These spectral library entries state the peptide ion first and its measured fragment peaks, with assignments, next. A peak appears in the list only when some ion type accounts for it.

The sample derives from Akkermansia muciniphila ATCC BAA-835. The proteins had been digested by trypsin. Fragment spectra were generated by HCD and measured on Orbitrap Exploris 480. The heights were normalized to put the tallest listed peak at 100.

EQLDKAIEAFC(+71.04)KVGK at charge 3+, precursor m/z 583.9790
101.071 -- 7 "imm Q";
102.055 -- 44 "a(1)+";
120.081 -- 100 "imm F";
129.102 -- 86 "y(1)-H2O+";
130.086 -- 8 "y(1)-NH3+";
147.113 -- 13 "y(1)+";
204.134 -- 33 "y(2)+";
240.098 -- 38 "b(2)-H2O+";
244.128 -- 9 "internal DK";
258.108 -- 18 "b(2)+";
303.201 -- 15 "y(3)+";
322.120 -- 9 "internal FC(+71.04)";
353.182 -- 9 "b(3)-H2O+";
376.713 -- 27 "y(6)++";
412.230 -- 28 "y(7)++";
428.251 -- 20 "internal LDKA";
431.298 -- 22 "y(4)+";
467.744 -- 16 "y(8)-H2O++";
476.750 -- 14 "y(8)++";
568.813 -- 8 "y(10)++";
577.975 -- 49 "prec-H2O+++";
605.344 -- 79 "y(5)+";
632.859 -- 20 "y(11)++";
667.341 -- 60 "b(6)-H2O+";
685.353 -- 19 "b(6)+";
690.374 -- 31 "y(12)++";
715.366 -- 9 "b(12)-H2O++";
746.914 -- 48 "y(13)++";
752.413 -- 67 "y(6)+";
780.424 -- 30 "b(7)-H2O+";
798.430 -- 7 "b(7)+";
823.450 -- 59 "y(7)+";
909.468 -- 20 "b(8)-H2O+";
934.484 -- 12 "y(8)-H2O+";
952.493 -- 50 "y(8)+";
980.502 -- 11 "b(9)-H2O+";
1065.575 -- 14 "y(9)+";
1136.619 -- 13 "y(10)+"
Confidence in the match: 90%